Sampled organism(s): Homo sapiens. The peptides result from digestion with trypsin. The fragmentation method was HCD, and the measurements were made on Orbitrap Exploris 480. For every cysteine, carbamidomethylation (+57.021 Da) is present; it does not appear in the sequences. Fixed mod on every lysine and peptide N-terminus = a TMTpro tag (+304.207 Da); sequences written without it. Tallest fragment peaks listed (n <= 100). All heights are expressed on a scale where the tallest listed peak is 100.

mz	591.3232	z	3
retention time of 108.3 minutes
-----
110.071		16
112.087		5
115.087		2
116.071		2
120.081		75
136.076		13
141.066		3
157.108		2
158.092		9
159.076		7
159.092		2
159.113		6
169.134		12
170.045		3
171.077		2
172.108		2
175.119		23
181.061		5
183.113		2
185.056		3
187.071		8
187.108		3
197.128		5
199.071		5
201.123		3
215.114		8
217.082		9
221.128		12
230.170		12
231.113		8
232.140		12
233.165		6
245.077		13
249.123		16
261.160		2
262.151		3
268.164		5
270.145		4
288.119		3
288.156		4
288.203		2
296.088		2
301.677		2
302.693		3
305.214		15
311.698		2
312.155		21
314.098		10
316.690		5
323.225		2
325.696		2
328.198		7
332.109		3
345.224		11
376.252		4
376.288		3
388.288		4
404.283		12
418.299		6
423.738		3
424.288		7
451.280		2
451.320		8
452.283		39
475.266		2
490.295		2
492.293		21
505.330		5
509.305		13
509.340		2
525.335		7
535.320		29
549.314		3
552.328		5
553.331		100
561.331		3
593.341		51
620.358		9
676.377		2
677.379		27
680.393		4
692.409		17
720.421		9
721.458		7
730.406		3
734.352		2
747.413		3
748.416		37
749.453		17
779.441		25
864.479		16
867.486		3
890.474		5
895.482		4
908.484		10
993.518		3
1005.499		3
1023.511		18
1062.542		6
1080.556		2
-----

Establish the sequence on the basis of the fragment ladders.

Given a precursor m/z of 591.3232 and a charge of 3+, the neutral mass equals 1770.948 Da.

y fragments, read from the C-terminus, starting with one water and one proton (19.018):
y1 175.119: +156.101 = R
y2 232.140: +57.021 = G
y3 345.224: +113.084 = L/I
y4 492.293: +147.069 = F
y5 593.341: +101.048 = T
y6 692.409: +99.068 = V
y7 779.441: +87.032 = S
y8 908.484: +129.043 = E
y9 1023.511: +115.027 = D
Difference between MH+ and the last y ion: 748.44 = a gap that this step does not resolve

Take a proton (1.007) as the start and read the b series from the N-terminus:
b1 452.283: +451.276 = F with the terminal +304.21
b2 553.331: +101.048 = T
b4 749.453: +196.122 = a gap, perhaps P + V
b5 864.479: +115.026 = D
b6 993.518: +129.039 = E
b7 1080.556: +87.038 = S

Combined: FT[gap 196.122]DESVTFLGR. These steps give only the mass of each gap. I and L are not distinguished.

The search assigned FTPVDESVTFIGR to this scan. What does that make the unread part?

Gap 196.122 -> PV (196.121)
Its calculated mass is 1770.948 Da, and the precursor gives 1770.948.

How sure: high
Peaks accounted for:
* 553.331 = b2
* 120.081 = imm. F
* 593.341 = y5
* 452.283 = b1
* 535.320 = b2-H2O
* 779.441 = y7
* 175.119 = y1
* 492.293 = y4
* 312.155 = PVD internal
* 1023.511 = y9
* 692.409 = y6
* 749.453 = b4
* 249.123 = TF internal
* 864.479 = b5
* 305.214 = whole tag
* 245.077 = DE internal
* 221.128 = TF-CO internal
* 169.134 = PV-CO internal
* 232.140 = y2
* 345.224 = y3
* 314.098 = DES-H2O internal
* 908.484 = y8
* 217.082 = ES internal
* 158.092 = y1-NH3
* 215.114 = y2-NH3
* 231.113 = TF-H2O internal
* 525.335 = a2
* 721.458 = a4
* 424.288 = a1
* 328.198 = y3-NH3
* 233.165 = FI-CO internal
* 159.113 = SV-CO internal
* 1062.542 = b7-H2O
* 199.071 = ES-H2O internal
* 890.474 = y8-H2O
* 197.128 = PV internal
* 112.087 = imm. R-NH3
* 288.156 = SVT internal
* 270.145 = SVT-H2O internal
* 201.123 = VT internal
* 993.518 = b6
* 1005.499 = y9-H2O
* 332.109 = DES internal
* 187.108 = SV internal
* 183.113 = VT-H2O internal
* 1080.556 = b7
* 157.108 = y1-H2O
* 261.160 = FI internal
* 475.266 = y4-NH3